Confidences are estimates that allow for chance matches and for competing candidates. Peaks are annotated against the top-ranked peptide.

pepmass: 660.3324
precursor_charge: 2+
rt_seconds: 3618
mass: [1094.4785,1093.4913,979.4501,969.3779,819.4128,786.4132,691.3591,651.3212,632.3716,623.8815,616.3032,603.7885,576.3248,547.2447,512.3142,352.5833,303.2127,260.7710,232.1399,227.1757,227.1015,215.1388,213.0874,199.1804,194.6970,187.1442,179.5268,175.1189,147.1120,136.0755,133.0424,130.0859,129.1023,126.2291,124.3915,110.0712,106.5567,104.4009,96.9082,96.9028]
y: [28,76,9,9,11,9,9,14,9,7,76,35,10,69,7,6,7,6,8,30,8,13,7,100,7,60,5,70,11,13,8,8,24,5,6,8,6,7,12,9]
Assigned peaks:
* 133.04 = imm C(cam)
* 175.12 = y1
* 199.18 = a2
* 227.18 = b2
* 303.21 = y2
* 547.24 = y9 2+
* 576.32 = y4
* 603.79 = y10 2+
* 651.32 = prec-H2O 2+
* 691.36 = y5
* 819.41 = y6
* 979.45 = y7
* 1093.49 = y9
Peptide call: LLGGC[+57.0215]QDC[+57.0215]LKR
Probability correct: 0.99
Mods: carbamidomethylation on C5 and carbamidomethylation on C8
Elemental formula: C53H94N18O17S2
Monoisotopic mass: 1318.6486 Da
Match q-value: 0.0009
Precursor neutral mass: 1318.650 Da
Stretches of unproven order: C8-L9

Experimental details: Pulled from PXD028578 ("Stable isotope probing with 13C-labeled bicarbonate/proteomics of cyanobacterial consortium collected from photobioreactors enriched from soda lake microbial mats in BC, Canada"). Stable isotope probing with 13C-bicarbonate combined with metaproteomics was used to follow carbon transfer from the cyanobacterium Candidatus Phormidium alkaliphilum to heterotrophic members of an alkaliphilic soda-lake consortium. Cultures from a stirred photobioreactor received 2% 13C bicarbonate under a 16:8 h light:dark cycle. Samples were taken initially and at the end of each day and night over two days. Experimental condition: organism: cyanobacterial consortium (Candidatus Phormidium alkaliphilum with heterotrophic bacteria); material: cell pellet; treatment: 13C-bicarbonate (2% 13C); setting: stirred photobioreactor, 16:8 h light:dark. enzyme=trypsin. Spectra from Q Exactive, fragmentation method HCD.